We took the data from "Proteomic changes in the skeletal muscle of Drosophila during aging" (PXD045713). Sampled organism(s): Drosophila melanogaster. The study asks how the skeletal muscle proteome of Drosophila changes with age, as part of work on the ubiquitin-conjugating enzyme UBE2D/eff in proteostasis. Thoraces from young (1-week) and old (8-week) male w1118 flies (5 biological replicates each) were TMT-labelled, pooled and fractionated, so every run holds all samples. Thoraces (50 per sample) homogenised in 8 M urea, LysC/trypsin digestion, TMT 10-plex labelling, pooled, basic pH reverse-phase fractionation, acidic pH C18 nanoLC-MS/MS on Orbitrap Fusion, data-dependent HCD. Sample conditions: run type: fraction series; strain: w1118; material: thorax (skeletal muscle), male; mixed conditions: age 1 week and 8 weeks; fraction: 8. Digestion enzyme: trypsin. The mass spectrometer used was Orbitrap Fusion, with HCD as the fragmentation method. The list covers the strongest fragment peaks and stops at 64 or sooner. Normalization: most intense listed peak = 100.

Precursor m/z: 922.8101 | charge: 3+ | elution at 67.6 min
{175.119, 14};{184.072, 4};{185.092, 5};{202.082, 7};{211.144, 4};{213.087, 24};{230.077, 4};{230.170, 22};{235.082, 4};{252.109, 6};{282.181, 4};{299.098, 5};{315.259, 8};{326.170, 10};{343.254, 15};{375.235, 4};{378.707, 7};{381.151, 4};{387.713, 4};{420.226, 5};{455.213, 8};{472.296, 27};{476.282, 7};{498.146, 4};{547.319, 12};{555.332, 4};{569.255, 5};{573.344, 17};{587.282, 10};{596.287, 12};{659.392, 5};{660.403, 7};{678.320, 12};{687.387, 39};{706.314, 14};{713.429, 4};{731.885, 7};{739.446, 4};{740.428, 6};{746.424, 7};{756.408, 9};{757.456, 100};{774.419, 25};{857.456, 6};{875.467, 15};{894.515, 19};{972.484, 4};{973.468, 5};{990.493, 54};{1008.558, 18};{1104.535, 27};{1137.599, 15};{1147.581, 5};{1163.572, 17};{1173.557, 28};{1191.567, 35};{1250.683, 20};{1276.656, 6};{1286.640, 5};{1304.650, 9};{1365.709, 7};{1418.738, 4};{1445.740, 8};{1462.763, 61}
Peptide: (+229.16)-IETNSTDNSIPDIENHPLATTVR
Reliability: 0.99
Modified residues: a TMT 6/10/11-plex tag on the N-terminus
Molecular formula: C114[13C]4H193N32[15N]O43
Monoisotopic mass: 2765.4035 Da
Matched intensity: 91%
Bond coverage: 21 of 22
Neutral mass: 2765.408 Da
Order not fixed by the main ion series: T21-V22
Peak labels:
* 175.119 = y1+
* 375.235 = y3+
* 476.282 = y4+
* 547.319 = y5+
* 660.403 = y6+
* 757.456 = y7+
* 894.515 = y8+
* 1008.558 = y9+
* 1137.599 = y10+
* 1250.683 = y11+
* 1365.709 = y12+
* 1462.763 = y13+
* 731.885 = y13++
* 343.254 = b1+
* 472.296 = b2+
* 573.344 = b3+
* 687.387 = b4+
* 774.419 = b5+
* 875.467 = b6+
* 990.493 = b7+
* 1104.535 = b8+
* 1191.567 = b9+
* 1304.650 = b10+
* 739.446 = y7-H2O+
* 740.428 = y7-NH3+
* 1445.740 = y13-NH3+
* 555.332 = b3-H2O+
* 756.408 = b5-H2O+
* 857.456 = b6-H2O+
* 972.484 = b7-H2O+
* 973.468 = b7-NH3+
* 1173.557 = b9-H2O+
* 1286.640 = b10-H2O+
* 315.259 = a1+
* 659.392 = a4+
* 746.424 = a5+
* 1163.572 = a9+
* 1276.656 = a10+
* 184.072 = int(NS-H2O)
* 185.092 = int(PD-CO)
* 202.082 = int(NS)
* 211.144 = int(IP)
* 213.087 = int(PD)
* 230.077 = int(DN)
* 252.109 = int(NH)
* 282.181 = int(PLA)
* 326.170 = int(IPD)
* 381.151 = int(ENH)
* 455.213 = int(PDIE)
* 569.255 = int(PDIEN)
* 706.314 = int(PDIENH)
* 230.170 = intact tag